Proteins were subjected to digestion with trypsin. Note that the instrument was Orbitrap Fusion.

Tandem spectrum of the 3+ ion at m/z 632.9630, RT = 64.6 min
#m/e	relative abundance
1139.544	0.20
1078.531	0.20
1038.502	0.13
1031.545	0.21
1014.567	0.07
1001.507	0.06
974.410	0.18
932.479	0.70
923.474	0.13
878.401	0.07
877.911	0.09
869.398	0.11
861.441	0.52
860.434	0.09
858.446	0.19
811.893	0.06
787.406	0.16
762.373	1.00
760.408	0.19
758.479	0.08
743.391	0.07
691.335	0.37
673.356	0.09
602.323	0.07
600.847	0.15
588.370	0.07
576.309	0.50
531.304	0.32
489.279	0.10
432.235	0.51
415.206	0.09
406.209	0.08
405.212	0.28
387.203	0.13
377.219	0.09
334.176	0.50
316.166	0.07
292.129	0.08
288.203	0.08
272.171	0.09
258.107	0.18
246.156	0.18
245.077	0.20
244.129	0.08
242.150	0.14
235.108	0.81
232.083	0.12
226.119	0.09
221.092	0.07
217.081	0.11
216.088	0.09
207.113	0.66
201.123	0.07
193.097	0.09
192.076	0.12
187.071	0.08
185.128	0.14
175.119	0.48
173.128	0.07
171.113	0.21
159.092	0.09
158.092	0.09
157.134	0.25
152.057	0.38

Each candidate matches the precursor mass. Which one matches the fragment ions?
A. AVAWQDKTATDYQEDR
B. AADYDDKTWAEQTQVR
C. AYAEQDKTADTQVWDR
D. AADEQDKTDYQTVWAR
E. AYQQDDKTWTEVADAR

Answer: D (AADEQDKTDYQTVWAR). Matched b and y ions per candidate: 3 for A, 4 for B, 2 for C, 11 for D and 3 for E.

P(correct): 0.99
Identified fragments: 158.092 = y1-NH3, 159.092 = imm. W, 175.119 = y1, 246.156 = y2, 258.107 = b3, 387.203 = int TVW, 415.206 = y3-NH3, 432.235 = y3, 531.304 = y4, 743.391 = y6-NH3, 760.408 = y6, 869.398 = y14-NH3²⁺, 877.911 = y14²⁺, 923.474 = y7, 974.410 = b9, 1038.502 = y8, 1139.544 = y9
Probably mixed in: ALGYANAQDIAR, 2+, precursor 631.83. Ions: 185.128 = b2, 242.150 = b3, 405.212 = b4, 602.323 = y5, 787.406 = y7, 858.446 = y8, 1078.531 = y10